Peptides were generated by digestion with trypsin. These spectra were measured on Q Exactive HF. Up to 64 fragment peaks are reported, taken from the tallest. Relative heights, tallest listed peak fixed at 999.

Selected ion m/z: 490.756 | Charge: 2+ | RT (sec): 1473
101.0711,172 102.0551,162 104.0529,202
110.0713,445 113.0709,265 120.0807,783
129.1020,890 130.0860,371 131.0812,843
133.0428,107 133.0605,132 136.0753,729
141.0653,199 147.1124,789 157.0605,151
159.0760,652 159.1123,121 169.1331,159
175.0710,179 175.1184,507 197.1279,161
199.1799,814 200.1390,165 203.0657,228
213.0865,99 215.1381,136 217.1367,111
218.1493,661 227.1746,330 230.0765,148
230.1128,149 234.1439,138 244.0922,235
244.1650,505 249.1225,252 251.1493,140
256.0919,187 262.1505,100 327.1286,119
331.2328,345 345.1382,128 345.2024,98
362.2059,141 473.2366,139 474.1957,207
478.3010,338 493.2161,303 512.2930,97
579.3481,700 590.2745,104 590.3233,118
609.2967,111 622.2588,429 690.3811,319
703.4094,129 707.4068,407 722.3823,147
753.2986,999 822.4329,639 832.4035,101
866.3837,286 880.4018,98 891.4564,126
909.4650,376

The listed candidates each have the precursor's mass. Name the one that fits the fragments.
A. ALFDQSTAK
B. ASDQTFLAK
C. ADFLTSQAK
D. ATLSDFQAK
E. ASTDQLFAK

B = ASDQTFLAK. Looking at matched b and y ions, we get 3 for A, 9 for B, 3 for C, 3 for D and 6 for E.

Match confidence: secure
Identified fragments: {"Imm-Q": 101.0711, "Imm-F": 120.0807, "y1-H2O": 129.1020, "y1-NH3": 130.0860, "a2": 131.0812, "b2-H2O": 141.0653, "y1": 147.1124, "b2": 159.0760, "internal SD-CO": 175.0710, "y2-H2O": 200.1390, "internal SD": 203.0657, "y2": 218.1493, "internal QT": 230.1128, "internal DQ": 244.0922, "internal TF": 249.1225, "b3-H2O": 256.0919, "internal DQT-H2O": 327.1286, "y3": 331.2328, "internal DQT": 345.1382, "y6-H2O²⁺": 345.2024, "internal TFL": 362.2059, "y4": 478.3010, "y5": 579.3481, "y6-NH3": 690.3811, "y6": 707.4068, "y7": 822.4329, "y8-H2O": 891.4564, "y8": 909.4650}